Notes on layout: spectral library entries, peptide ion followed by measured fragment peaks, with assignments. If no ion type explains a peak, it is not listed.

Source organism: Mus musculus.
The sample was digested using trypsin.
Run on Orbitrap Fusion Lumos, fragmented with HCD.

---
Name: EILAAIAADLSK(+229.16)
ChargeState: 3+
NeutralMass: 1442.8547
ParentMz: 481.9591
mz_values: [143.081, 157.133, 185.128, 187.071, 201.123, 215.139, 225.123, 227.175, 229.118, 230.170, 243.134, 256.166, 258.108, 298.213, 327.203, 338.207, 356.218, 369.250, 371.192, 376.276, 399.260, 409.245, 427.255, 445.297, 463.308, 470.297, 480.282, 498.292, 558.381, 576.392, 583.381, 593.365, 611.376, 664.405, 673.408, 682.413, 691.418, 744.445, 762.455, 815.482, 833.492]
intensity_values: [5, 8, 13, 2, 8, 19, 2, 1, 1, 11, 9, 16, 5, 2, 5, 15, 7, 3, 2, 34, 2, 16, 8, 3, 100, 5, 12, 15, 2, 19, 1, 2, 4, 1, 3, 2, 15, 3, 8, 3, 7]
ann: ["internal-AA", "internal-LA-28", "internal-LA", "internal-AD", "internal-LS", "a2", "b2-18", "internal-IL", "internal-DL", "intact tag", "b2", "internal-LAA", "internal-AAD", "internal-ILA", "internal-AAIA", "b3-18", "b3", "internal-ILAA", "internal-IAAD", "y1", "a4", "b4-18", "b4", "y2-18", "y2", "a5", "b5-18", "b5", "y3-18", "y3", "a6", "b6-18", "b6", "b7-18", "y4-18", "b7", "y4", "y5-18", "y5", "y6-18", "y6"]
Confidence: confident, 99%

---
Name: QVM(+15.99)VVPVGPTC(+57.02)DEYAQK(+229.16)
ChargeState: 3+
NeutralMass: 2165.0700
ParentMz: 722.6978
mz_values: [133.043, 136.076, 155.082, 169.134, 171.113, 197.129, 199.108, 200.140, 210.124, 219.116, 228.134, 230.170, 238.119, 245.077, 247.111, 254.150, 256.130, 276.065, 311.172, 346.180, 357.160, 358.144, 375.170, 376.276, 377.113, 387.098, 405.108, 434.241, 445.249, 446.245, 452.251, 456.228, 457.212, 474.166, 474.239, 486.325, 487.309, 504.335, 545.312, 555.297, 558.346, 573.307, 575.372, 603.209, 670.360, 738.436, 751.418, 769.429, 826.450, 849.468, 867.477, 982.505, 1142.536, 1243.583, 1244.585, 1397.658, 1398.661]
intensity_values: [6, 22, 6, 10, 6, 4, 4, 9, 7, 7, 12, 27, 9, 5, 14, 6, 7, 9, 5, 19, 16, 70, 26, 83, 4, 3, 13, 5, 3, 3, 3, 19, 20, 13, 31, 6, 19, 70, 6, 20, 5, 22, 100, 5, 5, 50, 3, 3, 7, 9, 19, 21, 13, 5, 7, 4, 5]
ann: ["immonium C(cam)", "immonium Y", "internal-GP", "internal-VP-28", "internal-PT-28", "internal-VP", "internal-PT", "a2", "b2-18", "internal-VM(+15.99)-28", "b2", "intact tag", "internal-GPT-18", "internal-DE", "internal-VM(+15.99)", "internal-PVG", "internal-GPT", "internal-C(+57.02)D", "b3-64", "internal-VM(+15.99)V", "b3-18", "b3-17", "b3", "y1", "internal-TC(+57.02)D", "internal-C(+57.02)DE-18", "internal-C(+57.02)DE", "y5^2", "internal-VM(+15.99)VV", "a4", "internal-PVGPT", "b4-18", "b4-17", "internal-PTC(+57.02)D", "b4", "y2-18", "y2-17", "y2", "a5", "b5-18", "y3-17", "b5", "y3", "internal-PTC(+57.02)DE", "b6", "y4", "b7-18", "b7", "b8", "y5-18", "y5", "y6", "y7", "y8", "y8 13C", "y10", "y10 13C"]
Confidence: confident, 99%

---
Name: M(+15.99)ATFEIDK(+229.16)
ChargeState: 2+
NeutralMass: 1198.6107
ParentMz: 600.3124
mz_values: [120.081, 155.081, 173.092, 191.085, 201.123, 219.080, 221.128, 229.118, 230.170, 231.113, 249.123, 256.129, 277.118, 302.117, 320.128, 359.249, 360.156, 376.276, 378.166, 449.185, 473.292, 491.303, 532.241, 604.387, 715.419, 733.430, 862.487, 880.497, 963.535, 981.545, 1052.582]
intensity_values: [22, 16, 1, 27, 18, 54, 13, 7, 44, 3, 9, 9, 5, 18, 10, 2, 4, 100, 4, 2, 1, 66, 2, 63, 12, 57, 2, 51, 3, 24, 5]
ann: ["immonium F", "b2-64", "internal-AT", "a2", "internal-ID-28", "b2", "internal-TF-28", "internal-ID", "intact tag", "internal-TF-18", "internal-TF", "b3-64", "internal-FE", "b3-18", "b3", "y1-17", "internal-TFE-18", "y1", "internal-TFE", "b4-18", "y2-18", "y2", "b5-64", "y3", "y4-18", "y4", "y5-18", "y5", "y6-18", "y6", "y7"]
Confidence: confident, 99%